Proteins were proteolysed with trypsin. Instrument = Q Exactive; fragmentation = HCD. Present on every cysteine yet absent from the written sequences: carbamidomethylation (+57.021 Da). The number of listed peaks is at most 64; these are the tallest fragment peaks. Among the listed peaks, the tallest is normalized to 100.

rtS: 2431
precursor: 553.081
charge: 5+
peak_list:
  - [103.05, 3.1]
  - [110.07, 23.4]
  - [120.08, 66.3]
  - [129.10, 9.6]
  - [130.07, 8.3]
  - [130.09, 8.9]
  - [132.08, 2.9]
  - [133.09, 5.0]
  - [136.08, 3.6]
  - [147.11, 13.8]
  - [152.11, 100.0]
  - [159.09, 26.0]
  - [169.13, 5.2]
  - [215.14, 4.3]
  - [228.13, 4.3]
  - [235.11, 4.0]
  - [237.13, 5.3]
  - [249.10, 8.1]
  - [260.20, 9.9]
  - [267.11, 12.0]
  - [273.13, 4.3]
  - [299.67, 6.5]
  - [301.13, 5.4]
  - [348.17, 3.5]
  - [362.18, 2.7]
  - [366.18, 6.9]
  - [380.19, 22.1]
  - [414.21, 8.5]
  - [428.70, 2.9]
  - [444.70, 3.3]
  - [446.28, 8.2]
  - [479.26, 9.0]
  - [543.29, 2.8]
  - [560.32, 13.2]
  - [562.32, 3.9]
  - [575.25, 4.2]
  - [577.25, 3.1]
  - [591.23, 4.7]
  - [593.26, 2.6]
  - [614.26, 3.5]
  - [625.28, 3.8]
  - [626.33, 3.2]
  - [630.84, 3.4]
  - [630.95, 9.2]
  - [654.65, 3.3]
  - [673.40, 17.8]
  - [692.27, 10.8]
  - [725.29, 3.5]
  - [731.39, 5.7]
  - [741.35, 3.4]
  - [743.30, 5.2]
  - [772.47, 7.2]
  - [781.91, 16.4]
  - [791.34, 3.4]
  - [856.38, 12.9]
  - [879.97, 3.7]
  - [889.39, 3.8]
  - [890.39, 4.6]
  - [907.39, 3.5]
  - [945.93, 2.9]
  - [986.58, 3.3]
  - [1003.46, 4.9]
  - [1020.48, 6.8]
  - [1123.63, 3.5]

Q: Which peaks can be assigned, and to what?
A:
mz,ion
147.11,y1 +K
260.20,y2 +L
446.28,y3 +W
560.32,y4 +N
673.40,y5 +L
772.47,y6 +V
986.58,y8 +DV
1123.63,y9 +H
562.32,y9^2
630.84,y10^2 +H
731.39,y12^2 +SN
781.91,y13^2 +T
879.97,y14^2 +K[Crotonyl]
380.19,b3 +IEH
479.26,b4 +V
626.33,b5 +F
741.35,b6 +D
856.38,b7 +D
428.70,b7^2
1003.46,b8 +F
945.93,b15^2
630.95,b15^3
129.10,y1-18
130.09,y1-17
543.29,y4-17
362.18,b3-18
215.14,a2
228.13,int. LN
237.13,int. HV
249.10,int. EH-18
267.11,int. EH
273.13,int. NW-28
301.13,int. NW
348.17,int. EHV-18
366.18,int. EHV
414.21,int. LNW
110.07,imm. H
120.08,imm. F
159.09,imm. W

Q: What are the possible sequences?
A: IEHVFDDFK[Crotonyl]TSNHHDVVLNWLK 0.99